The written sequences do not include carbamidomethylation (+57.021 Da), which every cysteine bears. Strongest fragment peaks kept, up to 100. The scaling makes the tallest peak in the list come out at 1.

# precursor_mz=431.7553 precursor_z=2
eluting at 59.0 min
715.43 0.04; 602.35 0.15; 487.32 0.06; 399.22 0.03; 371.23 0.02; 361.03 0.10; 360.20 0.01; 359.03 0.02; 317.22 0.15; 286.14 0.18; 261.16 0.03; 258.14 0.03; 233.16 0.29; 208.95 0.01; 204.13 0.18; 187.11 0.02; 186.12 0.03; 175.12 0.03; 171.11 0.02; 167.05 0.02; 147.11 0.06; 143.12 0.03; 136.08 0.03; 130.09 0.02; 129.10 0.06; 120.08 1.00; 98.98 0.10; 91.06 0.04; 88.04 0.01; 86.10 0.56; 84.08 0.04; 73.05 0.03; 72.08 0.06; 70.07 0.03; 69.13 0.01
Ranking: {"FLDGLLGK": 0.99}
Modifications: none
Molecular formula: C41H67N9O11
Mass error: +0.0 ppm
Intensity explained: 84%
Backbone bonds with an ion: 6 of 7
Protein: AAA+ ATPase domain-containing protein (PTTT1_LOCUS27488, A0A8J9T7K3)
Residues: 266-273
Species: Phaeodactylum tricornutum
Stretches of unproven order: G4-L5
Fragment matches:
* 147.11 = y1
* 204.13 = y2
* 317.22 = y3
* 487.32 = y5
* 602.35 = y6
* 715.43 = y7
* 261.16 = b2
* 129.10 = y1-H2O
* 130.09 = y1-NH3
* 186.12 = y2-H2O
* 187.11 = y2-NH3
* 233.16 = a2
* 143.12 = int. GL-CO
* 171.11 = int. GL
* 286.14 = int. LDG
* 399.22 = int. LDGL
* 84.08 = imm K-NH3
* 86.10 = imm L/I
* 88.04 = imm D
* 120.08 = imm F

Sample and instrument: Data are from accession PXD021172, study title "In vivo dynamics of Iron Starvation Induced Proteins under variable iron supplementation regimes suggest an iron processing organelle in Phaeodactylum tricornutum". Source organism: Phaeodactylum tricornutum. Conditions of this sample: material: cells. The digest was prepared with trypsin. Instrument: Q Exactive Plus.